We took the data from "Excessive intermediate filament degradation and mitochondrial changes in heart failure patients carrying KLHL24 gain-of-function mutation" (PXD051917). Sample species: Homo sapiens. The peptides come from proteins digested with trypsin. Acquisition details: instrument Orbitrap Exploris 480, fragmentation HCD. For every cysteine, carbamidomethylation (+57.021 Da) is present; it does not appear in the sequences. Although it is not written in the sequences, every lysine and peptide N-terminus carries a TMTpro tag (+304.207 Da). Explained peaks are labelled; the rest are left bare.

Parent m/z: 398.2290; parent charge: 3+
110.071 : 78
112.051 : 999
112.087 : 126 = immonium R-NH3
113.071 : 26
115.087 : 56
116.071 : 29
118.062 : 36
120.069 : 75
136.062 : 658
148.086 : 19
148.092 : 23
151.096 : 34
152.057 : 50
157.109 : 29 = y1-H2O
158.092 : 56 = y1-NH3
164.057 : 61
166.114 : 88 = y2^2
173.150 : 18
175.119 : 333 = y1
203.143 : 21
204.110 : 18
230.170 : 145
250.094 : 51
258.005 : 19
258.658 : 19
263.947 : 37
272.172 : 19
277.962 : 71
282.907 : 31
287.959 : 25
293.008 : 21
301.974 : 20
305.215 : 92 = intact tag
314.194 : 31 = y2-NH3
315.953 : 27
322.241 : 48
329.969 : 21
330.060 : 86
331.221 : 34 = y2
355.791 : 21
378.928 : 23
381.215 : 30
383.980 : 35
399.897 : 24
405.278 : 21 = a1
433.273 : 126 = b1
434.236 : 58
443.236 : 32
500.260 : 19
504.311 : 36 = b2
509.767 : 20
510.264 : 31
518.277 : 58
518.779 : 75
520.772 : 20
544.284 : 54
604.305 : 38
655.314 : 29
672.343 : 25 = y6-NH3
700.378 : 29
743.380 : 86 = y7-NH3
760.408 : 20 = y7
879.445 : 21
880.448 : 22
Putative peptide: QASVGDRR
ID confidence: 0.90
Competing matches: none
PTMs: only the fixed ones
Formula: C42[13C]7H86N16[15N]2O16
Error: +0.6 ppm
Explained intensity: 24%
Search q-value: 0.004
From protein: Potassium voltage-gated channel subfamily KQT member 5 (KCNQ5, Q9NR82)
Position in protein: 439-446
Species: Homo sapiens
Measured neutral mass: 1191.665 Da
Residues whose order the peaks leave open: S3-D6